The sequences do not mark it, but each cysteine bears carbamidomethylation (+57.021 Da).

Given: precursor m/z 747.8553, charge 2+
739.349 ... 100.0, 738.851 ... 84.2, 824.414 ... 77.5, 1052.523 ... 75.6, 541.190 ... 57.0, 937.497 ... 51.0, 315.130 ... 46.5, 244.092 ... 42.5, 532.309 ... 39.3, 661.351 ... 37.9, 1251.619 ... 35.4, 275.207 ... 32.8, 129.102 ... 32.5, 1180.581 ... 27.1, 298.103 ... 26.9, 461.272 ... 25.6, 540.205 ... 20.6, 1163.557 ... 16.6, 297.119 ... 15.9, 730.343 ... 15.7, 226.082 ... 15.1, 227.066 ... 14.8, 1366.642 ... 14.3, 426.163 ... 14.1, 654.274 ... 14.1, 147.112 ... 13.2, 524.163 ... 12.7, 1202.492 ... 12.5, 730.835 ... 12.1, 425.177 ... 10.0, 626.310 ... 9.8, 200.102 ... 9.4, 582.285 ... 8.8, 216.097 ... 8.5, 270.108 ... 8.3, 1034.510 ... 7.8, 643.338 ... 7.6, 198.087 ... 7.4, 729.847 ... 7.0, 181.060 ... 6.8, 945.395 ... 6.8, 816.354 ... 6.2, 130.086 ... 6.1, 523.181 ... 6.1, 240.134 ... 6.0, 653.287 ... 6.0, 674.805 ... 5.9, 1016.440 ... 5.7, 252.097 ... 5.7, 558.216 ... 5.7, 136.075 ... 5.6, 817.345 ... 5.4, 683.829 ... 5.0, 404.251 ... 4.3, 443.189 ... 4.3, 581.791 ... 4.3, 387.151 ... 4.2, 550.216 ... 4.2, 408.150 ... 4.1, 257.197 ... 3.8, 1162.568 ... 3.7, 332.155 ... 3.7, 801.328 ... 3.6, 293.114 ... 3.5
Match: QDAQDLYEAGEKK
Chance of being right: 0.99
Alternatives: none close
Mods: none
Molecular formula: C63H99N17O25
Monoisotopic mass: 1493.6998 Da
Precursor mass error: -2.5 ppm
Organism: Homo sapiens
Measured neutral mass: 1493.696 Da
Residues the ladder does not order: none
Fragment assignments:
y1	147.112
y2	275.207
y3	404.251
y4	461.272
y5	532.309
y6	661.351
y7	824.414
y8	937.497
y9	1052.523
y10	1180.581
y11	1251.619
y11^2	626.310
y12	1366.642
y12^2	683.829
b2	244.092
b3	315.130
b4	443.189
b5	558.216
b12^2	674.805
y1-H2O	129.102
y1-NH3	130.086
y2-H2O	257.197
y6-H2O	643.338
y9-H2O	1034.510
y10-H2O	1162.568
y10-NH3	1163.557
y10-H2O^2	581.791
y10-NH3^2	582.285
b2-H2O	226.082
b2-NH3	227.066
b3-H2O	297.119
b3-NH3	298.103
b4-H2O	425.177
b4-NH3	426.163
b5-H2O	540.205
b5-NH3	541.190
b6-H2O	653.287
b6-NH3	654.274
b7-H2O	816.354
b8-H2O	945.395
b9-H2O	1016.440
b11-H2O	1202.492
a2	216.097
p-H2O^2	738.851
p-NH3^2	739.349
int. AQ	200.102
int. YE	293.114
int. EAGE	387.151
Y immonium	136.075

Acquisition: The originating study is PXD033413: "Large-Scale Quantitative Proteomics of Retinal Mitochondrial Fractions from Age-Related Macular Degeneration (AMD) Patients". This one is from Homo sapiens. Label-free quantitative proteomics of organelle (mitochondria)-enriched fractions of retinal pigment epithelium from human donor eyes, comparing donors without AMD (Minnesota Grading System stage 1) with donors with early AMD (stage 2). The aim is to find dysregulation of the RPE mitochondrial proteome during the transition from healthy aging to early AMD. Experimental condition: material: retinal pigment epithelium, organelle-enriched fraction; clinical group: early AMD (Minnesota Grading System stage 2). The proteins underwent trypsin digestion. The spectra were recorded on Orbitrap Fusion Lumos.